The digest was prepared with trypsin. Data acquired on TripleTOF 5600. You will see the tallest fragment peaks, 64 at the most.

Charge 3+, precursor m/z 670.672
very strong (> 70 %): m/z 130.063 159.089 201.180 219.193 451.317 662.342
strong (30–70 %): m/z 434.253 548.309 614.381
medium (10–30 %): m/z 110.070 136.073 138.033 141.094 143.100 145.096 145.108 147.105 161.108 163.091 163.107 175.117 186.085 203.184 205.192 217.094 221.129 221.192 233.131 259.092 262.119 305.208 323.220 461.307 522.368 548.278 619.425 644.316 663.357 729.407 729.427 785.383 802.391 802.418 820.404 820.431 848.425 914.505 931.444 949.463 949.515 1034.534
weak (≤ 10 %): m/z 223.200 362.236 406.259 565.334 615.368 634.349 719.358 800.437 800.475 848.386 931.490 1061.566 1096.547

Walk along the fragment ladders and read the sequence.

The precursor at m/z 670.672, charge 3+, has a neutral mass of 2008.994 Da.

y ions in order from the C-terminus, measured from water plus a proton (19.018):
y1 451.317: +432.299 = K(+304.21)
y2 614.381: +163.064 = Y
y3 729.407: +115.026 = D
y4 800.437: +71.030 = A
y6 1061.566: +261.129 = a mass that would fit F + N
Spacing between the final y ion and MH+: 948.44 = an unassigned stretch

Starting from a proton (1.007), the b series reads from the N-terminus:
b1 434.253: +433.246 = E with the terminal +304.21
b2 548.309: +114.056 = N
b3 662.342: +114.033 = N
b4 848.425: +186.083 = W
b5 949.463: +101.038 = T
b6 1096.547: +147.084 = F

b 1096.547 plus y 800.437 differs from the neutral mass plus two protons by 114.02 = N

Answer: the peptide is (+304.21)-ENNWTFNADYK(+304.21), with calculated mass 2009.010 Da.

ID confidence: secure
Annotation:
451.317  y(1)+
614.381  y(2)+
729.407  y(3)+
800.437  y(4)+
914.505  y(5)+
1061.566  y(6)+
434.253  b(1)+
548.309  b(2)+
662.342  b(3)+
848.425  b(4)+
949.463  b(5)+
1096.547  b(6)+
931.444  b(5)-H2O+
406.259  a(1)+
634.349  a(3)+
820.431  a(4)+
136.073  Y immonium
159.089  W immonium